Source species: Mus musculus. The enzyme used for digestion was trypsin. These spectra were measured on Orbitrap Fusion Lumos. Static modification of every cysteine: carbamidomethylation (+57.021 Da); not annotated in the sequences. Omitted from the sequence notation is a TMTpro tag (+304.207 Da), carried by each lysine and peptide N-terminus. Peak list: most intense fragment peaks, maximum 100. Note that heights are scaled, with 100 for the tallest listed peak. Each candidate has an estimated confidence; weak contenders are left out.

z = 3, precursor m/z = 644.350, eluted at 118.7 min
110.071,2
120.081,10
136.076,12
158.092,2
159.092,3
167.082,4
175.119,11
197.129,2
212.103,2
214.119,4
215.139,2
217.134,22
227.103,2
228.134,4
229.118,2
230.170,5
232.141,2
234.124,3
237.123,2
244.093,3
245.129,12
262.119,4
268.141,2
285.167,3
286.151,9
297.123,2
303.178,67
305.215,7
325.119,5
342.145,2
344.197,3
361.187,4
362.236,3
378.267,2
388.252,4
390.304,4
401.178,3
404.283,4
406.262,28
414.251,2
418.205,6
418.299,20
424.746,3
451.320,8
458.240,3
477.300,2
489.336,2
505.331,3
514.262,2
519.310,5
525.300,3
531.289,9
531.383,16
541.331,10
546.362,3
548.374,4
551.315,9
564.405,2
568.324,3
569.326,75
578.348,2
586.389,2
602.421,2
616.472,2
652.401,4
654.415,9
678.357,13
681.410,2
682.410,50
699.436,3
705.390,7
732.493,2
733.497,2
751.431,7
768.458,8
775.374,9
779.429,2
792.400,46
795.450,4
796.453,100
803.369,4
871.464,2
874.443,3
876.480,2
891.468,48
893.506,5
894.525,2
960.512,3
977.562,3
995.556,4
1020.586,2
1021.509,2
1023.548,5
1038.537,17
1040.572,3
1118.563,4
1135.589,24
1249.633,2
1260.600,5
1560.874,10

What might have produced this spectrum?
TYINPFVNFLDQR (confidence 0.99)

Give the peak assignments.
ion	m/z
F immonium	120.081
Y immonium	136.076
y1-17	158.092
y1	175.119
internal NP	212.103
internal VN	214.119
internal PF-28	217.134
internal IN	228.134
internal LD	229.118
internal NF-28	234.124
internal DQ	244.093
internal PF	245.129
internal NF	262.119
y2-18	285.167
y2-17	286.151
y2	303.178
intact tag	305.215
internal PFV	344.197
internal FVN	361.187
a1	378.267
y3-17	401.178
b1	406.262
y3	418.205
internal NPFV	458.240
y4-17	514.262
y4	531.289
a2	541.331
b2-18	551.315
b2	569.326
a3	654.415
y5	678.357
b3	682.410
a4	768.458
y6-17	775.374
b4-17	779.429
y6	792.400
b4	796.453
y7-17	874.443
b5-17	876.480
y7	891.468
b5	893.506
y8-17	1021.509
b6-17	1023.548
y8	1038.537
b6	1040.572
y9-17	1118.563
y9	1135.589
y10	1249.633

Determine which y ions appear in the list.
y1, y2, y3, y4, y5, y6, y7, y8, y9 and y10.

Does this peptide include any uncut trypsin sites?
None.

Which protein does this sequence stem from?
Protein transport protein Sec24A (Sec24a, Q3U2P1), residues 433 to 445.